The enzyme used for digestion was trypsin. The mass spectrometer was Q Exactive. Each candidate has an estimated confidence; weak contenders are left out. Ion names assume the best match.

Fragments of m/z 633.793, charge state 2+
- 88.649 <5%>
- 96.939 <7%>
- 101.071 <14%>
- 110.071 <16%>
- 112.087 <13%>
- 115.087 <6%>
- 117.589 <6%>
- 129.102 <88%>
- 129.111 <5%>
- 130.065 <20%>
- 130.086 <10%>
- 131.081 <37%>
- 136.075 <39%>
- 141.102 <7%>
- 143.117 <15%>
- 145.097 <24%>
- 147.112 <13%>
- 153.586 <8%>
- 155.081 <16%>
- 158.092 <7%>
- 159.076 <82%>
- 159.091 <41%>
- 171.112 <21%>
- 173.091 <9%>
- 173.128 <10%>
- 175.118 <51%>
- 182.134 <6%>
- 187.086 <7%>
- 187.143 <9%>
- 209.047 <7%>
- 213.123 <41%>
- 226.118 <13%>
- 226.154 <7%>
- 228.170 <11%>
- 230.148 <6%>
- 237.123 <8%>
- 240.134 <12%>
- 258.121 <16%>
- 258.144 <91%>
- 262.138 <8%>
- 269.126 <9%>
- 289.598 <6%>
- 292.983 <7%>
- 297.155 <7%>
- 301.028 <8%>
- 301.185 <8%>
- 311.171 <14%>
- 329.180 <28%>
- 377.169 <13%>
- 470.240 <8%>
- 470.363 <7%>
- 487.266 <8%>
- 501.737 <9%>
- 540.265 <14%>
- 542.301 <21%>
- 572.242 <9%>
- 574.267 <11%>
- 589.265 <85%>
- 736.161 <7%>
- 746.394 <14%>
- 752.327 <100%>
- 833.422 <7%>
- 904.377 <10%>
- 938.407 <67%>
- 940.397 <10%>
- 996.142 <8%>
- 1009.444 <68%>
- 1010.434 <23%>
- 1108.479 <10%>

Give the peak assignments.
175.118 -> y1, 589.265 -> y5, 752.327 -> y6, 938.407 -> y7, 1009.444 -> y8, 159.076 -> b2, 258.144 -> b3, 329.180 -> b4, 158.092 -> y1-NH3, 572.242 -> y5-NH3, 240.134 -> b3-H2O, 311.171 -> b4-H2O, 131.081 -> a2, 230.148 -> a3, 301.185 -> a4, 143.117 -> int AV-CO, 171.112 -> int AV, 258.121 -> int AW, 112.087 -> Imm-R-NH3, 129.111 -> Imm-R, 136.075 -> Imm-Y, 159.091 -> Imm-W

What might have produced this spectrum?
SAVAWYGNNER (prob. 99%)

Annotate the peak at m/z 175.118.
That peak, m/z 175.118, is y1: the last residue (R), charge 1+.

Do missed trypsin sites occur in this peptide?
None were missed.

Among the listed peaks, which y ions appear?
y1, y5, y6, y7 and y8.

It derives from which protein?
Predicted 3'-5' exonuclease PolB-like domain-containing protein (NITMOv2_2313, A0A0K2GCQ3), residues 83 to 93.